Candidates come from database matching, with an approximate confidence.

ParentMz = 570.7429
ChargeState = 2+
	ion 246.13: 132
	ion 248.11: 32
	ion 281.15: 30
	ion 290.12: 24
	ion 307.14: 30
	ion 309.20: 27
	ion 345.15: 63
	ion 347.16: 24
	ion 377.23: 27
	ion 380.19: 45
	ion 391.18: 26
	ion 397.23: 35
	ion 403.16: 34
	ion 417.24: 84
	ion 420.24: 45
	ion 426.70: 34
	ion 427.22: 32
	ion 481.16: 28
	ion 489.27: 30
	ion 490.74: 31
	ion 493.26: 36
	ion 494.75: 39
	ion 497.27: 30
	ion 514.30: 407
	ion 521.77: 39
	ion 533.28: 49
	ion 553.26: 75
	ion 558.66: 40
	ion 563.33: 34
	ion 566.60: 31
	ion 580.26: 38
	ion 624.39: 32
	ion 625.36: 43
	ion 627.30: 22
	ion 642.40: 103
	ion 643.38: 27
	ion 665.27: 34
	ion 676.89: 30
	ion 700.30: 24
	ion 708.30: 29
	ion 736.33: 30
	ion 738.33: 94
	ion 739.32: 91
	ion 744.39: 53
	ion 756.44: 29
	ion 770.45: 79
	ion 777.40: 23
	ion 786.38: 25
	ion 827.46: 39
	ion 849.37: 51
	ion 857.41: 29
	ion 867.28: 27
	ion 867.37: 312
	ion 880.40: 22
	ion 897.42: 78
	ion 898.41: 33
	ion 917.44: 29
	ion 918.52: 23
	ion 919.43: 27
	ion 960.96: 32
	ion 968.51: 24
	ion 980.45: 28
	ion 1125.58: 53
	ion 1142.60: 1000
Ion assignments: 307.14 (y2), 420.24 (y3), 580.26 (y4), 738.33 (y6), 867.37 (y7), 980.45 (y8), 403.16 (b3), 290.12 (y2-NH3), 849.37 (y7-H2O), 246.13 (a2)
Assignment: C[+57.0215]IEGTC[+57.0215]IC[+57.0215]K
Estimated confidence: almost certain, 99%
Calculated mass: 1139.4773 Da | Mass error: -5.3 ppm | Share of listed intensity explained: 19% | Source protein: Complement factor I (Cfi, Q61129) | Organism: Mus musculus

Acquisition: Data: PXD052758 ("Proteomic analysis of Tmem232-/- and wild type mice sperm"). The sample material stems from Mus musculus. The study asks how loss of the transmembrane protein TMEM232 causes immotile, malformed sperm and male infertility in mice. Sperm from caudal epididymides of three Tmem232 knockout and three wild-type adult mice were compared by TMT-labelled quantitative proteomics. enzyme=trypsin. Run on timsTOF Pro. Note that fragments of known charge are reported as if singly charged.